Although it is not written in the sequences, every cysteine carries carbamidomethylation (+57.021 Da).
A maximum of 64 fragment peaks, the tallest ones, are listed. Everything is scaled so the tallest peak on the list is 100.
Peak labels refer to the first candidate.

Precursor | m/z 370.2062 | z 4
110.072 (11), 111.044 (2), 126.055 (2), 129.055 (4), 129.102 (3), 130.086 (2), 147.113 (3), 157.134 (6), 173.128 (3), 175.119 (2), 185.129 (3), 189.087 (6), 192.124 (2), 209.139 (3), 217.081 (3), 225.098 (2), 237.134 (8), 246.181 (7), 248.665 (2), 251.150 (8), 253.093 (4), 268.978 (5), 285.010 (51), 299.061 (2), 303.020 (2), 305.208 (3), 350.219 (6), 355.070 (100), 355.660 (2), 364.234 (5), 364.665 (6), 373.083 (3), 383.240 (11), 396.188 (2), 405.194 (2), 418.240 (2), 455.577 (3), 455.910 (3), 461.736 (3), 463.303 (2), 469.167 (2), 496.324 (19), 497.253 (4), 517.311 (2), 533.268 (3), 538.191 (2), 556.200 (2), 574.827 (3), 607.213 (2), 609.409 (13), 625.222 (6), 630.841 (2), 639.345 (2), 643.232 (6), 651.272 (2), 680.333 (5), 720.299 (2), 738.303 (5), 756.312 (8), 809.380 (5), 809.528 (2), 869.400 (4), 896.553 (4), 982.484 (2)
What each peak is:
* 110.072 = imm. H
* 129.102 = y1-H2O
* 130.086 = y1-NH3
* 147.113 = y1
* 173.128 = a2
* 192.124 = y3²⁺
* 246.181 = y2
* 248.665 = y4²⁺
* 305.208 = y5²⁺
* 350.219 = LHV internal
* 364.234 = LLH internal
* 383.240 = y3
* 455.577 = y12³⁺
* 455.910 = y12³⁺ isotope
* 463.303 = LLHV internal
* 469.167 = SEDH internal
* 496.324 = y4
* 517.311 = y9²⁺
* 574.827 = y10²⁺
* 609.409 = y5
* 639.345 = y11²⁺
* 651.272 = b6-H2O
* 738.303 = b7-H2O
* 756.312 = b7
* 809.528 = y7
* 869.400 = b8
* 896.553 = y8
* 982.484 = b9
Proposed peptide: LSEDHSSLLLHVK
Chance of being right: 99%
Modifications: none | Calculated monoisotopic mass: 1476.7936 Da | Mass error: +1.4 ppm | Residues the ladder does not order: none

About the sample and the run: The sample derives from Homo sapiens. How were the ions fragmented? By HCD.